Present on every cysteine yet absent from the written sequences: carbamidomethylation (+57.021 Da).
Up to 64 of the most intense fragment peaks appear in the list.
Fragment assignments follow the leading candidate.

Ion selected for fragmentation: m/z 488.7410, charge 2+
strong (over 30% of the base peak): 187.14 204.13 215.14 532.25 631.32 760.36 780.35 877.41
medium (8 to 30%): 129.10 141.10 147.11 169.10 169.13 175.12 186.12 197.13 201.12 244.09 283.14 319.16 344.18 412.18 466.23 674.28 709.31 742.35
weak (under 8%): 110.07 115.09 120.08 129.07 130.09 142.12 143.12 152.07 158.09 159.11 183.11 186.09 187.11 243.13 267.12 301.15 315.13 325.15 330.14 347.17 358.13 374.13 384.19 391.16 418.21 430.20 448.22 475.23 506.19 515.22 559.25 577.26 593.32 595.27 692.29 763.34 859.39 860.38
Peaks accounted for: 120.08: imm(F), 129.10: y1-H2O+, 130.09: y1-NH3+, 147.11: y1+, 169.13: a2+, 186.12: y2-H2O+, 187.11: y2-NH3+, 197.13: b2+, 204.13: y2+, 283.14: internal PAN, 301.15: y3-H2O+, 315.13: internal ANE, 319.16: y3+, 391.16: internal NEF, 412.18: internal PANE, 430.20: y8-H2O++, 448.22: y4-H2O+, 466.23: y4+, 506.19: internal NEFD, 559.25: internal PANEF, 577.26: y5-H2O+, 595.27: y5+, 674.28: internal PANEFD, 692.29: y6-NH3+, 709.31: y6+, 780.35: y7+, 859.39: y8-H2O+, 860.38: y8-NH3+, 877.41: y8+
Suggested sequence: VPANEFDGK
Estimated confidence: 99%
Modified residues: none | Theoretical neutral mass: 975.4662 Da | Mass error: +1.3 ppm | Intensity explained: 45% | Bonds covered: 8 of 8 | Neutral mass: 975.467 Da | Residues whose order the peaks leave open: none

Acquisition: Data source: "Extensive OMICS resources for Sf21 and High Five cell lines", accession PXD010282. The study's record names Spodoptera frugiperda and Trichoplusia ni. Experimental condition: strain: Sf21; material: cells; extract: tryptic peptides, high pH reversed-phase prefractionated; method: MaxQuant Andromeda peak list, HCD FTMS. Protease: trypsin. Processing: isotope clusters collapsed and converted to charge 1; other peaks left as measured.